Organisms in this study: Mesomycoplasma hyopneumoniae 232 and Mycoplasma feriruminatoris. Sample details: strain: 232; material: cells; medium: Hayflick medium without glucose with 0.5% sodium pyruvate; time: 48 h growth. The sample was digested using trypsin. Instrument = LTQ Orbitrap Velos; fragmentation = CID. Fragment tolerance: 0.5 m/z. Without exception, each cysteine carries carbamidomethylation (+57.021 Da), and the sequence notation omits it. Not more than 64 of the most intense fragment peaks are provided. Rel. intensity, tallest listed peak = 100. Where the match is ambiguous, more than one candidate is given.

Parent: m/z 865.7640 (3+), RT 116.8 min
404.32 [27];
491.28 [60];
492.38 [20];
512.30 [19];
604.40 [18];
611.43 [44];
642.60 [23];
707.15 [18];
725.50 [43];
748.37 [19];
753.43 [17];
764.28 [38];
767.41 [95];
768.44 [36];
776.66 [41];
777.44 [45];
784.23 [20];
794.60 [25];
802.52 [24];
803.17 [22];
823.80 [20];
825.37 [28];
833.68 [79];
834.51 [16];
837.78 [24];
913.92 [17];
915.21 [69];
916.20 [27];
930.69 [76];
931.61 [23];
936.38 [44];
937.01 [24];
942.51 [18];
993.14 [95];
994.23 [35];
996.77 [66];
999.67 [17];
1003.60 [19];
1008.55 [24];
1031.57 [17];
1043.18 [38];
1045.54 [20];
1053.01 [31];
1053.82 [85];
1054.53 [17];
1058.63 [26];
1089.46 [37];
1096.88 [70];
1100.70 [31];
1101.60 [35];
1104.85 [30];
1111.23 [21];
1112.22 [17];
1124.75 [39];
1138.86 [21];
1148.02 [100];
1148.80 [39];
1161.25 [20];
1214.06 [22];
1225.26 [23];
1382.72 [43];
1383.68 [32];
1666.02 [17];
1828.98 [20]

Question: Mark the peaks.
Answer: 404.32 is y3 +QEK, 491.28 is y4 +S, 604.40 is y5 +L, 767.41 is y6 +Y, 930.69 is y7 +Y, 1100.70 is y9 +GL, 936.38 is y16 2+, 993.14 is y17 2+ +N, 1148.02 is y20 2+ +PIV, 512.30 is b5, 611.43 is b6 +V, 725.50 is b7 +N, 642.60 is b12 2+, 1382.72 is b13 +V, 748.37 is b14 2+ +L, 1666.02 is b16 +GL, 833.68 is b16 2+, 1828.98 is b17 +Y, 915.21 is b17 2+, 996.77 is b18 2+ +Y, 1053.01 is b19 2+ +L, 1096.88 is b20 2+ +S, 1225.26 is b22 2+ +QE, 1138.86 is y20-H2O 2+, 492.38 is y4 isotope, 768.44 is y6 isotope, 931.61 is y7 isotope, 1383.68 is b13 isotope

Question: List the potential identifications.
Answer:
  DGEPIVNPSQDMVLGLYYLSQEK	near certain

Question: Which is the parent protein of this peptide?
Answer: DNA-directed RNA polymerase subunit beta' (rpoC, Q5ZZS2, Mesomycoplasma hyopneumoniae), residues 578 to 600.

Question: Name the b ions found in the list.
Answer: b5, b6, b7, b12, b13, b14, b16, b17, b18, b19, b20 and b22.